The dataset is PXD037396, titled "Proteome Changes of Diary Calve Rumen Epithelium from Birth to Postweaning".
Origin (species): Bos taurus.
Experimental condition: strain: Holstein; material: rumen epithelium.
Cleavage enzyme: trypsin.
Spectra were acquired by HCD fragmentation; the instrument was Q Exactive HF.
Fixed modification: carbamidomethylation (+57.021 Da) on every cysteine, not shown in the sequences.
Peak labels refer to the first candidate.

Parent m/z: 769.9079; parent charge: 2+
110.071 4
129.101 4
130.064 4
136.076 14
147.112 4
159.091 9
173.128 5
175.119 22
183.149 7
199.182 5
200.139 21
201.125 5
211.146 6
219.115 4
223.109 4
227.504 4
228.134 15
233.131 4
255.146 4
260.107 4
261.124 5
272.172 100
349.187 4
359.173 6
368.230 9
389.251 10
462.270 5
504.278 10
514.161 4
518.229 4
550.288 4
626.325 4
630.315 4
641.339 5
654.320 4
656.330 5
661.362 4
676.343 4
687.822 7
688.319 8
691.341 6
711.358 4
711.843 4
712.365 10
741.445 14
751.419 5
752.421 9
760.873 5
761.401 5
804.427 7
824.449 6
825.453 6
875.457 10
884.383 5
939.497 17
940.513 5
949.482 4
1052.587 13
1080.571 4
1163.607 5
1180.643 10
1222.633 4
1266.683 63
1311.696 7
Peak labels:
175.119	y1 +R
389.251	y3 +TL
504.278	y4 +N[Deamidated]
641.339	y5 +H
712.365	y6 +A
825.453	y7 +L
939.497	y8 +N
1052.587	y9 +L
1180.643	y10 +Q
1311.696	y11 +M
228.134	b2 +NL
359.173	b3 +M
1163.607	y10-NH3
200.139	a2
761.401	parent-NH3(2+)
110.071	H immonium
Best match: NLMQLNLAHN[Deamidated]TLR
Certainty: confident, 99%
Mods: deamidation on N10
Formula: C65H111N21O20S
Error: -1.5 ppm
Bonds covered: 10 of 12
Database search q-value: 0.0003
Protein: Prolargin (PRELP, Q9GKN8)
Protein positions: 221-233
Neutral mass: 1537.801 Da
Order not shown by the fragments: N1-L2, T11-L12